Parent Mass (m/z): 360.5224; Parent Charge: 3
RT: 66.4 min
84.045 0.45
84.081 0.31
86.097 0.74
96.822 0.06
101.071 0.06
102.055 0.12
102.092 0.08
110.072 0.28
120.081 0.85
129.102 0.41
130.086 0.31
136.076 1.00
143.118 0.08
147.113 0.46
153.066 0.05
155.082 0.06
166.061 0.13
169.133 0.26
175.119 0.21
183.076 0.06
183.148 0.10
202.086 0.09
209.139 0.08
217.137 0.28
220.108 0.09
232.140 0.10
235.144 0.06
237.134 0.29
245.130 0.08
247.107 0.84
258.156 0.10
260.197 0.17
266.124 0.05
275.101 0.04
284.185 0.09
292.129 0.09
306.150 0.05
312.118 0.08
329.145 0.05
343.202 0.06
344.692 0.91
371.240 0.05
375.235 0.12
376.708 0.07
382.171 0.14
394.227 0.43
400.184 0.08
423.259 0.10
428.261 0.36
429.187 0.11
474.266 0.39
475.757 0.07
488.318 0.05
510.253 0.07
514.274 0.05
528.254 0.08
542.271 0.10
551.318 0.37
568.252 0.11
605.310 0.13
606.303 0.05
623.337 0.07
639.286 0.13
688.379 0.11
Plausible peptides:
  EYVHGAYLK [99%]
Mods: none
Monoisotopic mass: 1078.5447 Da
Precursor error: +0.6 ppm
Share of listed intensity explained: 55%
Cleavages seen: 7 of 8
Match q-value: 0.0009
Cleavage: one end was not made by the enzyme
Ion assignments: imm E-H2O = 84.05, imm K-NH3 = 84.08, imm L/I = 86.10, a(1)+ = 102.06, imm H = 110.07, y(1)-H2O+ = 129.10, y(1)-NH3+ = 130.09, imm Y = 136.08, y(1)+ = 147.11, int(VH-CO) = 209.14, int(VH) = 237.13, y(2)+ = 260.20, int(HGA) = 266.12, b(2)-H2O+ = 275.10, int(GAY) = 292.13, y(6)++ = 344.69, y(7)++ = 394.23, y(3)+ = 423.26, int(HGAY) = 429.19, y(8)++ = 475.76, y(5)+ = 551.32, b(5)-H2O+ = 568.25, b(6)-H2O+ = 639.29, y(6)+ = 688.38

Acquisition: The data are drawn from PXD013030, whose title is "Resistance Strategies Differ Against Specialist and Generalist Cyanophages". Recorded for this sample: organism: Synechococcus; treatment: cyanophage infection. The proteins underwent trypsin digestion. The fragmentation method was HCD, and the measurements were made on Q Exactive.